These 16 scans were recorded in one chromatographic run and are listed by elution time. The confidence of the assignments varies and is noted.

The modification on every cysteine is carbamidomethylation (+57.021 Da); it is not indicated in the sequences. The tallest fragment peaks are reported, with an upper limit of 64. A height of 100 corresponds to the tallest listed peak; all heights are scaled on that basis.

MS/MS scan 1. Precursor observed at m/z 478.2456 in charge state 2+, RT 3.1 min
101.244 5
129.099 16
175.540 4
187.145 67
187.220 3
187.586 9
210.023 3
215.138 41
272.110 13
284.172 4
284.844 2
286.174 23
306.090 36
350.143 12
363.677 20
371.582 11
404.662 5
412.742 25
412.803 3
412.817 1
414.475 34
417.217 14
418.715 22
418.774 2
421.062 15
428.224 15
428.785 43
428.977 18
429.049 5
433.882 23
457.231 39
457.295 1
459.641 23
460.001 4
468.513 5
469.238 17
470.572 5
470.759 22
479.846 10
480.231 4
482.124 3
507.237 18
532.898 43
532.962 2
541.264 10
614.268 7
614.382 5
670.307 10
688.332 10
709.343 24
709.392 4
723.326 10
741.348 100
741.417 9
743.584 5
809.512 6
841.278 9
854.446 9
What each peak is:
y_2 +HK 284.172
y_4 +EQ 541.264
y_5 +E 670.307
y_6 +A 741.348
y_7 +L 854.446
b_2 +TL 215.138
b_3 +A 286.174
y_6-H2O 723.326
y_7-H2O²⁺ 418.715
a_2 187.145
prec-H2O²⁺ 469.238
Suggested sequence: TLAEEQHK
Estimated confidence: 0.99
Precursor error: -0.4 ppm
Intensity explained: 35%
Cleavages seen: 5 of 7
From protein: Periplakin (PPL, O60437)
Species: Homo sapiens

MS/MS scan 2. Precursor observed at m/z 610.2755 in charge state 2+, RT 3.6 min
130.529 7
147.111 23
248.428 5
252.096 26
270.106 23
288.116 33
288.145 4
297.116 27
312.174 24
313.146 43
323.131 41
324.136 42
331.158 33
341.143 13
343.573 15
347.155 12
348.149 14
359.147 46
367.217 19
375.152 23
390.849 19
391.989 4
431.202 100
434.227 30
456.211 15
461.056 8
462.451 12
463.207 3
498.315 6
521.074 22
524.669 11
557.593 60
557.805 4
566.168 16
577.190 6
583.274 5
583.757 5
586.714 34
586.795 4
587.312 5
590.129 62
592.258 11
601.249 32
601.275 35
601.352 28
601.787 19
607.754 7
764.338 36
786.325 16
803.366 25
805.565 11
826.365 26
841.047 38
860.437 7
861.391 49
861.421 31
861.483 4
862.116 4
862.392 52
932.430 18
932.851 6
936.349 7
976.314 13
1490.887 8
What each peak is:
y_1 +K 147.111
y_4 +GET 434.227
y_7 +SEN 764.338
y_8 +P 861.391
y_8²⁺ 431.202
y_9 +A 932.430
b_3 +EGT 288.116
b_5 +AP 456.211
b_8 +SEN 786.325
b_3-H2O 270.106
b_4-H2O 341.143
prec-H2O²⁺ 601.275
Suggested sequence: EGTAPSENGETK
Estimated confidence: 0.90
Precursor error: +0.0 ppm
Intensity explained: 28%
Cleavages seen: 5 of 11
From protein: High mobility group nucleosome-binding domain-containing protein 3 (HMGN3, Q15651)
Species: Homo sapiens

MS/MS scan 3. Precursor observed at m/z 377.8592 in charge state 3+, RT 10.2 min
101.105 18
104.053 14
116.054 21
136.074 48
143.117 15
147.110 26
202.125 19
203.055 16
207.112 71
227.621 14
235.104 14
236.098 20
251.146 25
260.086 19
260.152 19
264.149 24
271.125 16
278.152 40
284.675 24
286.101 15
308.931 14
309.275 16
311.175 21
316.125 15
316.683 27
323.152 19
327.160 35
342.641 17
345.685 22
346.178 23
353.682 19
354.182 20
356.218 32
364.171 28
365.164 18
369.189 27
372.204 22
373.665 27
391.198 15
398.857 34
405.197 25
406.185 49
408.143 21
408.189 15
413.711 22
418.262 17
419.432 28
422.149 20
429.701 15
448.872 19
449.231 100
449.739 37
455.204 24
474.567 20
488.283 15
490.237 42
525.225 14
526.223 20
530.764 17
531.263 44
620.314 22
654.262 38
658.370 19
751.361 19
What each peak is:
y_1 +K 147.110
y_2 +M 278.152
y_4 +PI 488.283
y_7²⁺ +SNH 413.711
y_8²⁺ +A 449.231
y_9²⁺ +Y 530.764
b_2 +AY 235.104
y_7-NH3²⁺ 405.197
a_2 207.112
immonium K 101.105
immonium M 104.053
immonium Y 136.074
Suggested sequence: AYASNHPIMK
Estimated confidence: 0.99
Precursor error: +1.3 ppm
Intensity explained: 26%
Cleavages seen: 6 of 9
From protein: Carboxypeptidase D (CPD, O75976)
Species: Homo sapiens

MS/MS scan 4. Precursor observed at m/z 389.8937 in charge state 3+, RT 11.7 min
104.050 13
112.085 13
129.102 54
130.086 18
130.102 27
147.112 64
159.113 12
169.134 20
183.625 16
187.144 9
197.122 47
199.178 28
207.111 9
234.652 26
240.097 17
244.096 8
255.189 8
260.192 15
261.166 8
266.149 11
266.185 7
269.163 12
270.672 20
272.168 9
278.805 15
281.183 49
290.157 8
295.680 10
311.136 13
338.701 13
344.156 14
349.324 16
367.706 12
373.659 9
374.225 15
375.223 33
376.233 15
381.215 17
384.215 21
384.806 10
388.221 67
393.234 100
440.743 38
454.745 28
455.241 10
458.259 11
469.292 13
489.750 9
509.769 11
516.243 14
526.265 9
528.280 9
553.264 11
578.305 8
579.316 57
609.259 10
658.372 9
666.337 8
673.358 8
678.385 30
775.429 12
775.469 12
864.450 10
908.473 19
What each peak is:
y_1 +K 147.112
y_5 579.316
y_5²⁺ 290.157
y_6 +V 678.385
y_7 +P 775.429
y_7²⁺ 388.221
b_3 +RVH 393.234
b_3²⁺ 197.122
b_6²⁺ +PVS 338.701
b_8 +TM 908.473
b_8²⁺ 454.745
y_1-H2O 129.102
y_1-NH3 130.086
b_3-H2O 375.223
b_6-H2O 658.372
prec-NH3³⁺ 384.215
internal-PVSTM 516.243
immonium M 104.050
immonium R-NH3 112.085
Suggested sequence: RVHPVSTMIK
Estimated confidence: 0.99
Precursor error: -0.1 ppm
Intensity explained: 49%
Cleavages seen: 6 of 9
From protein: L-lactate dehydrogenase A chain (LDHA, P00338)
Species: Homo sapiens

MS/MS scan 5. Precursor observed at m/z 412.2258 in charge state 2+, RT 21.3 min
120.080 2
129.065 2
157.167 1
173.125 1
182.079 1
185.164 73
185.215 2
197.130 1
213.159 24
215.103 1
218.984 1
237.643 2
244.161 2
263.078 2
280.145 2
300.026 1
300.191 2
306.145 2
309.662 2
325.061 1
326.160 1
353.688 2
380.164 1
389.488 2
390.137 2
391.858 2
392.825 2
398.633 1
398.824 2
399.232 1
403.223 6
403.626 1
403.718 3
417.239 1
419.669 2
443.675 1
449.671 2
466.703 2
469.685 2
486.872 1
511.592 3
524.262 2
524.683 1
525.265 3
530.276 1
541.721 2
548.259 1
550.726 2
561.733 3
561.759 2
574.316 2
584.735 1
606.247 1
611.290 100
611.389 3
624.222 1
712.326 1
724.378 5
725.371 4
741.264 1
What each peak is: none
Suggested sequence: unknown

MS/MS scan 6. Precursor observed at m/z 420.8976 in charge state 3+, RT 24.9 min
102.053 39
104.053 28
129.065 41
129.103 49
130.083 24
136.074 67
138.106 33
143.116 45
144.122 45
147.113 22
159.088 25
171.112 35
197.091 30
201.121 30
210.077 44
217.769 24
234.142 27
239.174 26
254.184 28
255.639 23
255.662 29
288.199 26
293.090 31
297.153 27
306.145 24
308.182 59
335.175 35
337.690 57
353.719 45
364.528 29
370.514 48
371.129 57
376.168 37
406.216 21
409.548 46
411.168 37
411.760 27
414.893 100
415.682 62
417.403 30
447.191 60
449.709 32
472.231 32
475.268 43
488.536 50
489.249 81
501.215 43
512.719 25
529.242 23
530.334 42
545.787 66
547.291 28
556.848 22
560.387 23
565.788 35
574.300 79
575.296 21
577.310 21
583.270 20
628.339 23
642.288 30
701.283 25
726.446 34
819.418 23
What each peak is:
y_1 +K 147.113
y_3 +GM 335.175
y_4 +H 472.231
y_7 +AYI 819.418
y_9²⁺ +GT 489.249
y_10²⁺ +L 545.787
y_11²⁺ +G 574.300
b_2 +LG 171.112
y_1-H2O 129.103
y_11-NH3²⁺ 565.788
a_2 143.116
prec-H2O³⁺ 414.893
immonium M 104.053
immonium Y 136.074
Suggested sequence: LGLGTAYIHGMK
Estimated confidence: 0.99
Precursor error: +1.1 ppm
Intensity explained: 29%
Cleavages seen: 7 of 11
From protein: Dolichol-phosphate mannosyltransferase subunit 1 (DPM1, O60762)
Species: Homo sapiens

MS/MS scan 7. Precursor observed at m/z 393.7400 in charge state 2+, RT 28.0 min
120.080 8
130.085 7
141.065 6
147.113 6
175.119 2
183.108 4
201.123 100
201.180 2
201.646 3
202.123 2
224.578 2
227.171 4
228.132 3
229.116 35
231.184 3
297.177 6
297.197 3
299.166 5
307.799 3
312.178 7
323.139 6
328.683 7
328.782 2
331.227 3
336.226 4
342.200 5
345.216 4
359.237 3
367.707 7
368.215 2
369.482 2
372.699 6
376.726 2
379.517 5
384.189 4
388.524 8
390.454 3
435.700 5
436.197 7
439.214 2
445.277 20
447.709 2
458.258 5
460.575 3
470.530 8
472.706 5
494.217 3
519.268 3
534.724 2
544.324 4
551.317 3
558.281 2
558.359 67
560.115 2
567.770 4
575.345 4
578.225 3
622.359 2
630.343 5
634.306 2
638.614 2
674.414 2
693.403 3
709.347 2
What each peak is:
y_1 +K 147.113
y_3 +LA 331.227
y_4 +N 445.277
y_5 +I 558.359
y_6²⁺ +L 336.226
b_2 +DL 229.116
b_3 +I 342.200
y_1-NH3 130.085
b_4-NH3 439.214
b_5-H2O 551.317
b_6-H2O 622.359
a_2 201.123
internal-IN 228.132
Suggested sequence: DLINLAK
Estimated confidence: 0.45
Next best: DLLNALK (confidence 0.15)
Another sequence also explains some of the peaks.

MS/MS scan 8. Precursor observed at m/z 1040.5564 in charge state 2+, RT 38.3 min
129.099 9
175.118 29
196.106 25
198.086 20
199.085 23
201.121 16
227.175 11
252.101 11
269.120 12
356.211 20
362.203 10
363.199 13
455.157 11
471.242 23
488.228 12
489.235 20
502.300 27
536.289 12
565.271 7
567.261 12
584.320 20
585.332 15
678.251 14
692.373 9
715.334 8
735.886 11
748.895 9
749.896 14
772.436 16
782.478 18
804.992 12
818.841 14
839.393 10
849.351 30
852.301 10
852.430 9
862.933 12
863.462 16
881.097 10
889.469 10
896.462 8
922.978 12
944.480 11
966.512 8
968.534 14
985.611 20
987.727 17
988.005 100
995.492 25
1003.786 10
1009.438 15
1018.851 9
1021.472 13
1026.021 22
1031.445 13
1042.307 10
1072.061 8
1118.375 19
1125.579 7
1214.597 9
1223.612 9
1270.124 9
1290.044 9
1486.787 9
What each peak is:
y_1 +R 175.118
y_4 +DFQ 565.271
y_8 995.492
y_12²⁺ 748.895
b_2 +LL 227.175
b_3 +E 356.211
b_5 +ID 584.320
b_15²⁺ 889.469
Suggested sequence: LLEIDPYLKPYAVDFQR
Estimated confidence: 0.90
Precursor error: -2.8 ppm
Intensity explained: 13%
Cleavages seen: 7 of 16
From protein: 1,4-alpha-glucan-branching enzyme (GBE1, Q04446)
Species: Homo sapiens

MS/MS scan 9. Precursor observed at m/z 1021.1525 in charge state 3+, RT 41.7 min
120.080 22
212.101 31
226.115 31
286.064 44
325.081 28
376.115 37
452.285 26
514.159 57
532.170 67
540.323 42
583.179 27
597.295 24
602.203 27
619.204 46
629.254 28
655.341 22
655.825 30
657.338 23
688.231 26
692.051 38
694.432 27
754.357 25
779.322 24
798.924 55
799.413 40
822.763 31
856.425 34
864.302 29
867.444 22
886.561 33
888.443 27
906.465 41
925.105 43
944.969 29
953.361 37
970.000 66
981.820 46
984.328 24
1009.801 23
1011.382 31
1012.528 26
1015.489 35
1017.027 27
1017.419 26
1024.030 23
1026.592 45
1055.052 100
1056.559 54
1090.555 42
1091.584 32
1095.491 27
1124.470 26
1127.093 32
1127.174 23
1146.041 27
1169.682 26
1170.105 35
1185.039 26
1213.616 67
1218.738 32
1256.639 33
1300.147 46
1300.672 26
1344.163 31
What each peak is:
y_13²⁺ 798.924
y_14²⁺ +D 856.425
y_17²⁺ +GAV 970.000
y_19²⁺ +GL 1055.052
y_20²⁺ +A 1090.555
y_24²⁺ 1256.639
y_25²⁺ +S 1300.147
b_3 +[+42.0106]-MDS 376.115
b_10 953.361
b_5-H2O 532.170
b_6-H2O 619.204
b_9-H2O 864.302
prec-NH3³⁺ 1015.489
immonium F 120.080
Suggested sequence: [+42.0106]-MDSSSSSSAAGLGAVDPQLQHFIEVETQK
Estimated confidence: 0.90
Precursor error: +0.3 ppm
Intensity explained: 29%
Cleavages seen: 8 of 28
From protein: Mitochondrial import inner membrane translocase subunit Tim8 A (TIMM8A, O60220)
Species: Homo sapiens

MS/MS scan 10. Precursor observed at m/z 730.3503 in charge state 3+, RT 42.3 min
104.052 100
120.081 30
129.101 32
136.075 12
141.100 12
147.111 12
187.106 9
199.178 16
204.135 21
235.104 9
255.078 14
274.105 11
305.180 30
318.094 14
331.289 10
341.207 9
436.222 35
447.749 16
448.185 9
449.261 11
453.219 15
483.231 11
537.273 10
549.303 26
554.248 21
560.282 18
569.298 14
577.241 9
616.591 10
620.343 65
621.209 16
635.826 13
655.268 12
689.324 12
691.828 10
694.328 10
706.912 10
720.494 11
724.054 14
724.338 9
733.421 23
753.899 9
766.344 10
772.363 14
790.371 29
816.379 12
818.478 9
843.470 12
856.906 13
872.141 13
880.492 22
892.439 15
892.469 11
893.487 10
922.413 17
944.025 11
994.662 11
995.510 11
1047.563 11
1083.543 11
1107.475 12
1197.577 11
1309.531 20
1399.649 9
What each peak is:
y_1 +K 147.111
y_2 +G 204.135
y_3 +T 305.180
y_4 +M 436.222
y_5 +L 549.303
y_6 +A 620.343
y_7 +L 733.421
y_8 +F 880.492
y_9 +D 995.510
y_11 +DS 1197.577
y_13 +MA 1399.649
b_6 689.324
b_7 +T 790.371
b_10 +MAD 1107.475
b_10²⁺ 554.248
b_12 +SD 1309.531
b_12²⁺ 655.268
y_1-H2O 129.101
y_2-NH3 187.106
b_7-H2O 772.363
prec-H2O³⁺ 724.338
immonium M 104.052
immonium F 120.081
Suggested sequence: KADCTITMADSDFLALMTGK
Estimated confidence: 0.99
Precursor error: +3.5 ppm
Intensity explained: 54%
Cleavages seen: 13 of 19
From protein: Sterol carrier protein 2 (SCP2, P22307)
Species: Homo sapiens

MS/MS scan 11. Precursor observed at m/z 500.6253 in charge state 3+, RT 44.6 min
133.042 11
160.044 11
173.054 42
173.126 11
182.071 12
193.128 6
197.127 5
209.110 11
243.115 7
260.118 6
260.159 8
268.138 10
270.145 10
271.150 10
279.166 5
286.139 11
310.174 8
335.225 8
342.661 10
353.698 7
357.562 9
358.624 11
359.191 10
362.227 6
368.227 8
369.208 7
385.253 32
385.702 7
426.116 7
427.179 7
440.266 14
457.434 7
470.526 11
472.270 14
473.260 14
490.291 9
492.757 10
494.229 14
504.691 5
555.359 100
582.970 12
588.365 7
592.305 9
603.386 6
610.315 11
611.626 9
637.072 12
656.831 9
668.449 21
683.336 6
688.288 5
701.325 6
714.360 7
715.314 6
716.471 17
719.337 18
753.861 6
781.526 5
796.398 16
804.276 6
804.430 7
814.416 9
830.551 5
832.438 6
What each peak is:
y_3 +PLR 385.253
y_3²⁺ 193.128
y_5 +GL 555.359
y_6 +L 668.449
y_7 +L 781.526
b_4 359.191
b_5 +L 472.270
b_7 +SC 719.337
y_3-NH3 368.227
b_3-H2O 270.145
b_7-H2O 701.325
b_8-H2O 814.416
a_3 260.159
immonium C(cam) 133.042
Suggested sequence: VSTALSCLLGLPLR
Estimated confidence: 0.90
Precursor error: -0.0 ppm
Intensity explained: 35%
Cleavages seen: 6 of 13
From protein: RNA 3'-terminal phosphate cyclase (RTCA, O00442)
Species: Homo sapiens

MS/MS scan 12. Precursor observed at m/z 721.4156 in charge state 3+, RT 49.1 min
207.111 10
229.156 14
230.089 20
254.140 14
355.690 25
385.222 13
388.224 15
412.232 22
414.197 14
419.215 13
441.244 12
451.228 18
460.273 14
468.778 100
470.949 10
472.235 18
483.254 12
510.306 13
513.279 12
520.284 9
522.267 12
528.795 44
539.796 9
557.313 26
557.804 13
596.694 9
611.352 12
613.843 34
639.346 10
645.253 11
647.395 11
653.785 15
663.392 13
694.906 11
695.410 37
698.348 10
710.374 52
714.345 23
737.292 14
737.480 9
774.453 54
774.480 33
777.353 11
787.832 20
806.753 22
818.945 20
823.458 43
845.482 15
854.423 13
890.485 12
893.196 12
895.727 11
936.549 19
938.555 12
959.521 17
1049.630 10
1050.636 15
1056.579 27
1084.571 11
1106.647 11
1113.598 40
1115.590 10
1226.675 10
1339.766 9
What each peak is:
y_3 +FER 451.228
y_6 +PLI 774.453
y_7 +A 845.482
y_8 +N 959.521
y_9 +P 1056.579
y_9²⁺ 528.795
y_10 +G 1113.598
y_10²⁺ 557.313
y_11 +I 1226.675
y_11²⁺ 613.843
y_12 +L 1339.766
b_8 639.346
b_9 +A 710.374
b_10 +L 823.458
b_11 +L 936.549
b_12 +I 1049.630
b_13 +G 1106.647
y_9-NH3²⁺ 520.284
b_7-H2O 522.267
a_8 611.352
Suggested sequence: PTGGVGAVALLIGPNAPLIFER
Estimated confidence: 0.90
Precursor error: -0.4 ppm
Intensity explained: 39%
Cleavages seen: 10 of 21

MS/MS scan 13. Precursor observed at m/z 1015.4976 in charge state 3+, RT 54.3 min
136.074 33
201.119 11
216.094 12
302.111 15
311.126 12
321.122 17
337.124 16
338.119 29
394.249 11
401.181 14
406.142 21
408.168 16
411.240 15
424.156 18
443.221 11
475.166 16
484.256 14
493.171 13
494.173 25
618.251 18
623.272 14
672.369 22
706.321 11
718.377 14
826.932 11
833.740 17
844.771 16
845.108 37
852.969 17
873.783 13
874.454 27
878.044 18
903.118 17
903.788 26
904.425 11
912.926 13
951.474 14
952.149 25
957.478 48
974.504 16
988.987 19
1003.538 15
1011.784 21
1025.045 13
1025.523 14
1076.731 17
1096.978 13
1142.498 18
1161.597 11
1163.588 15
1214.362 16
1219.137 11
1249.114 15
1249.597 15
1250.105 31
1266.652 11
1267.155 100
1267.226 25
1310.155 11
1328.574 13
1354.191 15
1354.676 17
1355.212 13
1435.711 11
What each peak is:
y_3 +HVR 411.240
y_14²⁺ 852.969
y_16²⁺ +QD 974.504
y_17²⁺ +T 1025.045
y_19²⁺ +CL 1161.597
y_21²⁺ +PI 1266.652
y_22²⁺ +S 1310.155
y_22³⁺ 873.783
b_24²⁺ 1435.711
immonium Y 136.074
Suggested sequence: MMYSPICLTQDEFHPFIEALLPHVR
Estimated confidence: 0.90
Precursor error: -1.6 ppm
Intensity explained: 13%
Cleavages seen: 8 of 24
From protein: Nuclear factor 1 B-type (NFIB, O00712)
Species: Homo sapiens

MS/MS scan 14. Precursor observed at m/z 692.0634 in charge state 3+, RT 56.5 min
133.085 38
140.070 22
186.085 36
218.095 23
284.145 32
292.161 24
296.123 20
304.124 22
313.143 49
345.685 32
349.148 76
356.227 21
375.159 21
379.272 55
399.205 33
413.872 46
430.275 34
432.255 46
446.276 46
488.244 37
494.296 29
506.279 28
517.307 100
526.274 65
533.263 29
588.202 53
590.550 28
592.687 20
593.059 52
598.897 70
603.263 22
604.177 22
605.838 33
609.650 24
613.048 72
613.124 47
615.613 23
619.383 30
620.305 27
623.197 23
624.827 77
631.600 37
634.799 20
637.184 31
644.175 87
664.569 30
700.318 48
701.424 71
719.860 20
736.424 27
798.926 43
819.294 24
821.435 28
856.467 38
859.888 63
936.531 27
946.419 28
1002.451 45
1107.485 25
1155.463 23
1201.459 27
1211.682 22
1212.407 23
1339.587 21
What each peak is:
y_4 446.276
y_5 +A 517.307
y_7 +AI 701.424
b_2 +AN 186.085
b_3 +Y 349.148
b_5 +LA 533.263
b_6 +S 620.305
y_18-NH3²⁺ 936.531
b_6-NH3 603.263
b_7-NH3 700.318
Suggested sequence: ANYLASPPLVIAYAIAGTIR
Estimated confidence: 0.90
Precursor error: +2.9 ppm
Intensity explained: 20%
Cleavages seen: 7 of 19
From protein: Cytoplasmic aconitate hydratase (ACO1, P21399)
Species: Homo sapiens

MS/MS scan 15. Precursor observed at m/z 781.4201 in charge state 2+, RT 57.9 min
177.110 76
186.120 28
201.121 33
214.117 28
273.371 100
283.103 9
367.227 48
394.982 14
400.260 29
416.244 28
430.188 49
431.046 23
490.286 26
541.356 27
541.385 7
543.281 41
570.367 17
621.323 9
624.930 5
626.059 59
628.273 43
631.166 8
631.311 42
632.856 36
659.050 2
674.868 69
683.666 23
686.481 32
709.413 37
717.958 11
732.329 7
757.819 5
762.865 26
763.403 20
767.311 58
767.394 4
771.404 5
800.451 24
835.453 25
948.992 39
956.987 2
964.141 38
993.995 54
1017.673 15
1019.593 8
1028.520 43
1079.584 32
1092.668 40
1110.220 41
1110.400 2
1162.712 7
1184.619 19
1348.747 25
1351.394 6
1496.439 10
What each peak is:
y_4 490.286
y_5 +M 621.323
y_7 +TI 835.453
y_9 +IA 1019.593
y_12 +SEI 1348.747
y_12²⁺ 674.868
b_2 +NV 214.117
b_4 +SE 430.188
b_5 +I 543.281
a_2 186.120
Suggested sequence: NVSEIIATIMETLK
Estimated confidence: 0.90
Precursor error: -11.3 ppm
Intensity explained: 20%
Cleavages seen: 6 of 13
From protein: Probable gluconokinase (IDNK, Q5T6J7)
Species: Homo sapiens

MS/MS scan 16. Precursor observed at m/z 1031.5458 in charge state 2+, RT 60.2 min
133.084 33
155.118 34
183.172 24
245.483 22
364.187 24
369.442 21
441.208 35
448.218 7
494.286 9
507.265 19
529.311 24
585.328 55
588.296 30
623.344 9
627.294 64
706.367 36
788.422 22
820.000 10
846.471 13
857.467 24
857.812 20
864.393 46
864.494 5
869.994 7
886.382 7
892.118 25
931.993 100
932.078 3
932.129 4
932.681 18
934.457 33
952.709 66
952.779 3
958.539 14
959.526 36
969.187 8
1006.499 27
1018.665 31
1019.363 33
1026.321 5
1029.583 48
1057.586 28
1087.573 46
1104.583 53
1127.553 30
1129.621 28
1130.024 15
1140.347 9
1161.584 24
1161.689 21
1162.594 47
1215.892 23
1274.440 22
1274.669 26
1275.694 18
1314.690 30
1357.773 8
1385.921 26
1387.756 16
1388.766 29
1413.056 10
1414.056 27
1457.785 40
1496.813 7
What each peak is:
y_6 706.367
y_8 +DL 934.457
y_10 +VA 1104.583
y_11 +G 1161.584
y_12 +L 1274.669
y_13 +L 1387.756
b_7 788.422
b_9 +LG 958.539
b_10 +V 1057.586
b_14 1457.785
b_15-H2O 1496.813
Suggested sequence: VTPVDYLLGVADLTGELMR
Estimated confidence: 0.90
Precursor error: -2.2 ppm
Intensity explained: 18%
Cleavages seen: 8 of 18
From protein: Translin-associated protein X (TSNAX, Q99598)
Species: Homo sapiens

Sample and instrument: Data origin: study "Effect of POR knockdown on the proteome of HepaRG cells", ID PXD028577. The sample derives from Homo sapiens. Sample conditions: strain: HepaRG; material: differentiated HepaRG cells; genotype: vector control. Enzyme: trypsin. Spectra were acquired on 6550 iFunnel Q-TOF LC/MS.